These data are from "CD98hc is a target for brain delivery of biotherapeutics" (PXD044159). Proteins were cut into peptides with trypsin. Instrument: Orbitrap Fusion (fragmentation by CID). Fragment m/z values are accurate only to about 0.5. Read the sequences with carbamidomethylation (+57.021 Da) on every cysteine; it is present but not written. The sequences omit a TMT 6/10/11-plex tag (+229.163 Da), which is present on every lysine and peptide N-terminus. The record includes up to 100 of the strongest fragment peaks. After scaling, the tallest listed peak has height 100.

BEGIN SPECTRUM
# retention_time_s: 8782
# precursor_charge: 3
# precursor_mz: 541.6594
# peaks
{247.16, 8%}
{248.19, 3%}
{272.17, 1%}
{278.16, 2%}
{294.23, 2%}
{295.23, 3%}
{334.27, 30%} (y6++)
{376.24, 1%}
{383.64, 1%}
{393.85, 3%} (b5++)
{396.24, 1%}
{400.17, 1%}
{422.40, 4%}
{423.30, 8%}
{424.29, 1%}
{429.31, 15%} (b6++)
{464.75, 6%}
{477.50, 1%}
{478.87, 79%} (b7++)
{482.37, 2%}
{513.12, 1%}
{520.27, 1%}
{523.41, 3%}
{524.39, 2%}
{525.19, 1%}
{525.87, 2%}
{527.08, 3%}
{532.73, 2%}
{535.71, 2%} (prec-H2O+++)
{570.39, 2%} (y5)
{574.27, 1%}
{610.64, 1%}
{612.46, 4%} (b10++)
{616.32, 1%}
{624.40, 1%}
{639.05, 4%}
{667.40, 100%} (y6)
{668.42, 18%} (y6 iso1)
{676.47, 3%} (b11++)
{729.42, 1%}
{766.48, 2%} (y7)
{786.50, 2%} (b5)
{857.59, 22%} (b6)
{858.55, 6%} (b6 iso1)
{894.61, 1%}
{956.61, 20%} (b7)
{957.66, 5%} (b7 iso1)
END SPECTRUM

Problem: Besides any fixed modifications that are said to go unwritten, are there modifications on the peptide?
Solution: No, nothing to report.

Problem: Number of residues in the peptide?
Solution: Peptide length = 13 residues.

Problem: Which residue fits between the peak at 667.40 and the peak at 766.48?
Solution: Difference 99.08, in line with valine (V) (residue mass 99.07).

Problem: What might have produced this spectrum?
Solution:
  ILCIGAVPGLQPR [0.99]

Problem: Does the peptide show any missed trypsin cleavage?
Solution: None present.

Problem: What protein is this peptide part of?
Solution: Rho guanine nucleotide exchange factor 17 (ARHGEF17, Q96PE2), residues 1550 to 1562.

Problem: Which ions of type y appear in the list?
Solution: y5, y6 and y7.